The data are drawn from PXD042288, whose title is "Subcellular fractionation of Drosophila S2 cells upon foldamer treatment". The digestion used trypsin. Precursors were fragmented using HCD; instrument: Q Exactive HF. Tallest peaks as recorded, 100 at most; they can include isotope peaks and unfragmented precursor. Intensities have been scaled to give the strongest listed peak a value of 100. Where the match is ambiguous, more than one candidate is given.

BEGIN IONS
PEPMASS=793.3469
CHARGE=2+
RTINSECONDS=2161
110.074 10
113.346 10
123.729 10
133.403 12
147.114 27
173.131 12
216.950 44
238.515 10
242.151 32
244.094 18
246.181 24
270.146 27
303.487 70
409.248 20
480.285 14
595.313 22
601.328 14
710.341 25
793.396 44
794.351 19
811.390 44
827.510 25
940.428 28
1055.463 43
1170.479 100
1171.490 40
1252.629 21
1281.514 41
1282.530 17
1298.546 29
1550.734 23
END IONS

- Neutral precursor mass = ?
  It comes to 1584.679 Da, via (m/z − 1.00728) × 2.

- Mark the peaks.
  * 147.114 = y1 +K
* 246.181 = y2 +V
* 409.248 = y3 +Y
* 480.285 = y4 +A
* 595.313 = y5 +D
* 710.341 = y6 +D
* 811.390 = y7 +T
* 940.428 = y8 +E
* 1055.463 = y9 +D
* 1170.479 = y10 +D
* 1298.546 = y11 +Q
* 1281.514 = y11-NH3
* 270.146 = b3-H2O
* 242.151 = internal LQ
* 244.094 = internal QD
* 1171.490 = y10 isotope

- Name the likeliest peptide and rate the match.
  SSLQDDETDDAYVK - secure

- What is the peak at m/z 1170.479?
  Ion y10 is the peak at m/z 1170.479: the last 10 residues (DDETDDAYVK), charge 1+.

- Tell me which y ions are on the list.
  y1, y2, y3, y4, y5, y6, y7, y8, y9, y10 and y11.

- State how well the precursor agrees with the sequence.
  Referenced to the computed m/z of 793.3468, the error is +0.1 ppm.